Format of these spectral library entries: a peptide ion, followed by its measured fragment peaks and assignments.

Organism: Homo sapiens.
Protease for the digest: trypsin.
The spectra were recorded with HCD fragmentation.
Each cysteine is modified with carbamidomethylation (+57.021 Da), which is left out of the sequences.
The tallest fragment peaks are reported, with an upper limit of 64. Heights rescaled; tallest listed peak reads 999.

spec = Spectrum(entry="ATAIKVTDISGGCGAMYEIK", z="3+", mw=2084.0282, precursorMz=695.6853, peakList=[(101.072, 270), (104.053, 144, "imm. M"), (110.072, 200), (115.087, 145), (120.081, 999), (129.103, 447, "y1-H2O"), (130.086, 222, "y1-NH3"), (133.043, 436, "imm. C(cam)"), (133.127, 192), (136.076, 743, "imm. Y"), (137.117, 525), (145.097, 169, "a2"), (147.113, 369, "y1"), (155.081, 179, "b2-H2O"), (157.134, 203), (159.092, 159), (171.113, 220), (173.092, 276, "b2"), (173.129, 218), (179.048, 161), (185.128, 272), (187.144, 330), (201.124, 274), (207.113, 156), (215.139, 220), (226.119, 441, "b3-H2O"), (258.109, 158), (260.197, 311, "y2"), (265.118, 226), (293.112, 238), (330.184, 200), (371.230, 153, "y3-H2O"), (473.249, 212), (486.736, 184), (552.302, 294, "y4"), (557.327, 171), (635.382, 205), (638.335, 190), (683.342, 405, "y5"), (709.405, 183), (734.390, 351), (740.352, 150), (750.380, 228), (754.385, 196, "y6"), (798.450, 395), (799.439, 171), (800.454, 798, "b8"), (811.402, 847, "y7"), (856.489, 348), (856.983, 412), (865.409, 327), (866.401, 182), (899.995, 161), (913.540, 380, "b9"), (964.480, 405), (965.470, 164), (971.425, 268, "y8"), (972.471, 715), (1000.564, 141, "b10"), (1028.451, 199, "y9"), (1085.483, 338, "y10"), (1097.591, 183, "b12-NH3"), (1172.506, 203, "y11"), (1178.620, 197)])
Conf.: 0.99